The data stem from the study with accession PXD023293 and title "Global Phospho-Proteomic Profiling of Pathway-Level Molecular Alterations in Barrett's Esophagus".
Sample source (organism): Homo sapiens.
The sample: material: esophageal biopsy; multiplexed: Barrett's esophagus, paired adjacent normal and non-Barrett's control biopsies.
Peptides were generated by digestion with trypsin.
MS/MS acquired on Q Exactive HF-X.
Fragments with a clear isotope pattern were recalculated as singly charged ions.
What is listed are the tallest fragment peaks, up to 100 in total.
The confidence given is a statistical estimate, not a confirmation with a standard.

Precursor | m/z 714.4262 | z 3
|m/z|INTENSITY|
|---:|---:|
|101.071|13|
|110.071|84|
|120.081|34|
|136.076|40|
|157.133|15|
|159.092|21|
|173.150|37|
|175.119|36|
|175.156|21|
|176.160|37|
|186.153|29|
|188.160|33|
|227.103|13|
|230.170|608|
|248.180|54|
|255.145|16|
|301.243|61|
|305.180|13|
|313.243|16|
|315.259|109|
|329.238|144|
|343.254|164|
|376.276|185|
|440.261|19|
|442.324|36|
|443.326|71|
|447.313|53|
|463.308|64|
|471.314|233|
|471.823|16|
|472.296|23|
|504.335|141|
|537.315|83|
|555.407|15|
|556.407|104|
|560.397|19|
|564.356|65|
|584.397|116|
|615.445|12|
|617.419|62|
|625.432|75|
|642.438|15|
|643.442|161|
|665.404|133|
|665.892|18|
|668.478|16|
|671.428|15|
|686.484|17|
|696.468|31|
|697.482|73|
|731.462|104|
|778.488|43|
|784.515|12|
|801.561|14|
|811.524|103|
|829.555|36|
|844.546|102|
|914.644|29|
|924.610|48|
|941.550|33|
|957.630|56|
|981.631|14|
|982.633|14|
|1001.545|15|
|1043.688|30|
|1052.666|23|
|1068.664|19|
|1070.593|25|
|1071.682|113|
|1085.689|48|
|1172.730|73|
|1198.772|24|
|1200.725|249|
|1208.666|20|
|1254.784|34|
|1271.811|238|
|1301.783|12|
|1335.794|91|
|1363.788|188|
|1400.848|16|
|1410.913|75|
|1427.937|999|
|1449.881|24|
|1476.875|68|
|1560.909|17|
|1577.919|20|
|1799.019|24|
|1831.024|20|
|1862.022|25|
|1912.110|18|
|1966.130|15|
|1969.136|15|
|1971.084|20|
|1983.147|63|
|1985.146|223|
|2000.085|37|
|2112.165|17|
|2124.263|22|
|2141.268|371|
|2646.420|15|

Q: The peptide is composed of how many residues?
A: The peptide is 12 residues long.

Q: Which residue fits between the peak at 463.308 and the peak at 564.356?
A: The two peaks differ by 101.048; this matches threonine (T), residue mass 101.048.

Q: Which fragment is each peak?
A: 376.28 is y(1) +K[TMT6plex]; 463.31 is y(2) +S; 564.36 is y(3) +T; 665.40 is y(4) +T; 778.49 is y(5) +I; 941.55 is y(6) +Y; 1070.59 is y(7) +E; 1799.02 is y(11); 343.25 is b(1) +[TMT6plex]-I; 472.30 is b(2) +E; 829.56 is b(3) +K[TMT6plex]; 471.82 is b(4)(2+) +L; 1071.68 is b(5) +E; 1200.73 is b(6) +E; 1363.79 is b(7) +Y; 1476.88 is b(8) +I; 1577.92 is b(9) +T; 315.26 is a(1); 801.56 is a(3); 1043.69 is a(5); 1172.73 is a(6); 1335.79 is a(7); 2141.27 is precursor; 136.08 is Y immonium; 230.17 is cleaved tag

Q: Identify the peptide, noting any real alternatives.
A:
1. [TMT6plex]-IEK[TMT6plex]LEEYITTSK[TMT6plex] 99%